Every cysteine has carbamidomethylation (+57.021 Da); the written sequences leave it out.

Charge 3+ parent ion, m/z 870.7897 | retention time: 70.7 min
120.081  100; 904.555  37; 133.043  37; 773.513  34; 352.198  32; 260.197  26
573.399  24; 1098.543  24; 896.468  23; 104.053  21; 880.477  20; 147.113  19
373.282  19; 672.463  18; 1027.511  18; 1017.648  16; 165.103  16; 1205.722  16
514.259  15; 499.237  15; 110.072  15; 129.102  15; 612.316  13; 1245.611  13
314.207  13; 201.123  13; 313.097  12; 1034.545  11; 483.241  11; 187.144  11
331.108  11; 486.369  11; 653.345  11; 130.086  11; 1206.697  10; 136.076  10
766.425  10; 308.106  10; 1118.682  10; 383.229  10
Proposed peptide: TLHMIGLGGM(+15.99)AFCSTLMTVSLLLK, 90%; else TLHM(+15.99)IGLGGMAFCSTLMTVSLLLK, 5%
The site of the modification is ambiguous.
Calculated monoisotopic mass: 2609.3453 Da | Mass error: +0.7 ppm | Share of listed intensity explained: 84% | Cleavages seen: 19 of 23 | Precursor neutral mass: 2609.347 Da
Interpreted peaks (top candidate):
- 120.081: Imm-F
- 904.555: y_8
- 133.043: Imm-C(cam)
- 773.513: y_7
- 352.198: b_3
- 260.197: y_2
- 573.399: y_5
- 1098.543: b_11
- 104.053: Imm-M
- 880.477: b_9
- 147.113: y_1
- 373.282: y_3
- 672.463: y_6
- 1027.511: b_10
- 1017.648: y_9
- 1205.722: y_11
- 514.259: b_10++
- 110.072: Imm-H
- 129.102: y_1-H2O
- 1245.611: b_12
- 314.207: internal SLL
- 201.123: internal TV
- 1034.545: b_11-CH4SO
- 483.241: b_4
- 187.144: y_3++
- 486.369: y_4
- 653.345: b_6
- 130.086: y_1-NH3
- 766.425: b_7
- 308.106: internal FC
- 1118.682: y_10

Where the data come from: Species: Homo sapiens. Experimental condition: material: ejaculated spermatozoa. The proteins had been digested by trypsin. MS2 fragmentation method: HCD.